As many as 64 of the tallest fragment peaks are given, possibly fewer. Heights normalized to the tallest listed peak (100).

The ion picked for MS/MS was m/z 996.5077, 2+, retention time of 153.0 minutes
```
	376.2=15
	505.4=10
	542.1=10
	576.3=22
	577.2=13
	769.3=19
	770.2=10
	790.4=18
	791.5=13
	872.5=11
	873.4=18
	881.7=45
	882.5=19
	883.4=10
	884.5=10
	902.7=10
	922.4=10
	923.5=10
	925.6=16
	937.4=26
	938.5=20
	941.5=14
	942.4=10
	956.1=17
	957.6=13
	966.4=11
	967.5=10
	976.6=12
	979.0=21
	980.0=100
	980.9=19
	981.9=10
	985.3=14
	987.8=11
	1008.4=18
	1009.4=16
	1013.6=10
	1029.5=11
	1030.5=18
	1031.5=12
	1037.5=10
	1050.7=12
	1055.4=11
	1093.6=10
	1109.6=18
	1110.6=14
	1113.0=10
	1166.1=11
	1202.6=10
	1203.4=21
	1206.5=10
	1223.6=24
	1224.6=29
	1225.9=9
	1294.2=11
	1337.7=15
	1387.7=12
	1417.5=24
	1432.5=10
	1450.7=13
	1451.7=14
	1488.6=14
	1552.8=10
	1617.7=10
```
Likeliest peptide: DDPLTNLNTAFDVAEK[TMT6plex] (99%)
Modifications: a TMT 6/10/11-plex tag on K16 | Monoisotopic mass: 1991.0050 Da | Intensity explained: 34% | Bonds covered: 10 of 15 | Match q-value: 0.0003 | From protein: Alpha-actinin-1 (ACTN1, P12814) | Residues: 199-214 | Organism: Homo sapiens | Stretches of unproven order: P3-T5, N6-L7, D12-V13
Fragment assignments:
376.2,y1
505.4,y2
542.1,b5
576.3,y3
769.3,b7
770.2,b7+i
790.4,y5
881.7,y14^2
937.4,y6
938.5,y6+i
966.4,b9-H2O
1008.4,y7
1037.5,b10-H2O
1055.4,b10
1109.6,y8
1110.6,y8+i
1202.6,b11
1206.5,y9-NH3
1223.6,y9
1450.7,y11
1451.7,y11+i

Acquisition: Sampled organism(s): Homo sapiens. Cleaved with trypsin. Instrument = Orbitrap Fusion; fragmentation = CID. Low-resolution MS/MS; allow 0.5 m/z on fragment masses.